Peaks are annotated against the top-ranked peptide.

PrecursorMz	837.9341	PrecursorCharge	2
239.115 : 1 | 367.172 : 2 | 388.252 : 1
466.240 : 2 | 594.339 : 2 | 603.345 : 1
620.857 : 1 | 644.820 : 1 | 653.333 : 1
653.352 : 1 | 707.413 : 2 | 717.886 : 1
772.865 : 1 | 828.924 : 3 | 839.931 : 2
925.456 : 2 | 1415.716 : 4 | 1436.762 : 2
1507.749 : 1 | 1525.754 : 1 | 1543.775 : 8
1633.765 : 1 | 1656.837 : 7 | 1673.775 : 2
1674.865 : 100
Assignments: b2 at 239.115, b3 at 367.172, y3 at 388.252, b4 at 466.240, b5 at 594.339, y6 at 603.345, b6 at 707.413, p-H2O^2 at 828.924, b8 at 925.456, b13 at 1415.716, y13 at 1436.762, b14-H2O at 1525.754, b14 at 1543.775, p at 1674.865
Peptide: THQVKICDFGSAKQL
Probability correct: 0.99
Other candidates: none
Chemical formula: C73H119N21O22S
Monoisotopic mass: 1673.8559 Da
Explained intensity: 86%
Bond coverage: 10 of 14

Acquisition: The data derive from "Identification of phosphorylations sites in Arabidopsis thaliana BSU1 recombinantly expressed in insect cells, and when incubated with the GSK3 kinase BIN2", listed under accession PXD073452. The sample analysed here came from Arabidopsis thaliana. The protease used was chymotrypsin.